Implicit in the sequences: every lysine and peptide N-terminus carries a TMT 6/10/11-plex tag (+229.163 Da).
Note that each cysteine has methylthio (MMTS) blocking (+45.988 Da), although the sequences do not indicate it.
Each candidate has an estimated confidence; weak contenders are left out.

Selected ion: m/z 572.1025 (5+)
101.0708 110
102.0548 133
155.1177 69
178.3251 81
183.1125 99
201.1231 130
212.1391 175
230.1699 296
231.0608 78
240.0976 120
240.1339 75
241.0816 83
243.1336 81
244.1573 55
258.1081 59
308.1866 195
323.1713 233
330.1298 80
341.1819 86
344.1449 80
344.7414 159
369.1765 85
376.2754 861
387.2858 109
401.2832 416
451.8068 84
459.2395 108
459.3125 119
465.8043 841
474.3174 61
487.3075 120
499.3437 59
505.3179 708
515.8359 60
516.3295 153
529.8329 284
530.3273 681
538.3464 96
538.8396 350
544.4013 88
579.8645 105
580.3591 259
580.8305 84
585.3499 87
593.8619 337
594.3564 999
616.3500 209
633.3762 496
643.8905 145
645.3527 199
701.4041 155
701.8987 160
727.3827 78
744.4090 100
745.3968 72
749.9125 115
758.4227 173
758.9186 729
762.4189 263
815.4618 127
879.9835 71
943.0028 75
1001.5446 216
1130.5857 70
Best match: TKLEQQVDDLEGS[Phospho]LEQEK [near certain]
Monoisotopic mass: 2855.4774 Da | Mass error: -0.4 ppm | Explained intensity: 52% | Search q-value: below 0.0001 | Measured neutral mass: 2855.476 Da | Order not shown by the fragments: T1-K2, V7-D9, L10-L14
Assignments: Imm-Q 101.0708; Imm-E 102.0548; whole tag 230.1699; internal-DD 231.0608; internal-EQ-18 240.0976; internal-LE 243.1336; y2-18(2+) 244.1573; internal-EQ 258.1081; y3-18(2+) 308.1866; internal-VDD 330.1298; internal-DDL 344.1449; b2(2+) 344.7414; y1 376.2754; b3(2+) 401.2832; b4(2+) 465.8043; y2-18 487.3075; y2 505.3179; b5(2+) 529.8329; b6-17(2+) 585.3499; b6(2+) 593.8619; y3-17 616.3500; y3 633.3762; y4-18 744.4090; y4-17 745.3968; b9-17(2+) 749.9125; b9(2+) 758.4227; y4 762.4189; y7-98 1001.5446; y8-98 1130.5857

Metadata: The sample was sourced from Mus musculus. Protease: trypsin. Instrument of acquisition: Orbitrap Fusion Lumos.